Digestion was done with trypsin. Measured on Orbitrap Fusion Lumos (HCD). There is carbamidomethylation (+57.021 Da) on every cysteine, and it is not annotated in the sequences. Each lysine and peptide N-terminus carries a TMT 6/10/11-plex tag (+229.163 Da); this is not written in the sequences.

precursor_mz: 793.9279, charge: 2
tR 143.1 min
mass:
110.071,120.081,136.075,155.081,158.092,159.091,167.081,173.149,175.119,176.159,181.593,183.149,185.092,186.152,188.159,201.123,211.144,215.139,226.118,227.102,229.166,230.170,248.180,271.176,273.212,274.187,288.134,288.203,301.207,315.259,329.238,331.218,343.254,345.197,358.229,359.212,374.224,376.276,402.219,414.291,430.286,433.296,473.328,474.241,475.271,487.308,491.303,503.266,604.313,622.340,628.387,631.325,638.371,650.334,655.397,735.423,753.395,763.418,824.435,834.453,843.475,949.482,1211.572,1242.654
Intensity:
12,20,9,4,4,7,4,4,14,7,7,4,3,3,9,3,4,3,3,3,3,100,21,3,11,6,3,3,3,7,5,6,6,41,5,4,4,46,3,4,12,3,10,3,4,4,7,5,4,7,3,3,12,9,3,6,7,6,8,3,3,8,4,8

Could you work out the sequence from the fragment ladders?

The precursor has m/z 793.9279 and charge 2+, which gives a neutral mass of 1585.841 Da.

y series from the C-terminal end, starting value H2O + H+ (19.018):
y1 376.276: +357.258 = K(+229.16)
y2 491.303: +115.027 = D
y3 638.371: +147.068 = F
y4 753.395: +115.024 = D
y5 824.435: +71.040 = A
y 1242.654: +418.219 = an unread stretch
Delta mass, final y ion to intact peptide (MH+): 344.19 = perhaps D, after taking off the terminal +229.16

b fragments, read from the N-terminus, starting with one proton (1.007):
b1 345.197: +344.190 = perhaps D, after taking off the terminal +229.16
b2 402.219: +57.022 = G
b3 503.266: +101.047 = T
b4 650.334: +147.068 = F
b5 763.418: +113.084 = L/I
b6 834.453: +71.035 = A
b7 949.482: +115.029 = D
b9 1211.572: +262.090 = a gap that could be D + F, or M + M
Subtracting water and the last b ion from MH+: 357.27 = K(+229.16)

Putting the steps together: <344.190>GTFLADFDK. This is not a full sequence. L stands for leucine or isoleucine, which have the same mass.

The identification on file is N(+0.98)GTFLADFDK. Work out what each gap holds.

Gap 344.190 -> (+229.16)-N(+0.98) (344.190)
Whole peptide: calculated 1585.839 Da, measured 1585.841.

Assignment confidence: firm
Labelled peaks: [(230.17, "intact tag"), (376.28, "y1+"), (345.20, "b1+"), (120.08, "immonium F"), (638.37, "y3+"), (650.33, "b4+"), (1242.65, "y9+"), (824.44, "y5+"), (949.48, "b7+"), (491.30, "y2+"), (622.34, "a4+"), (753.40, "y4+"), (763.42, "b5+"), (735.42, "a5+"), (503.27, "b3+"), (1211.57, "b9+"), (475.27, "a3+"), (374.22, "a2+"), (834.45, "b6+"), (402.22, "b2+")]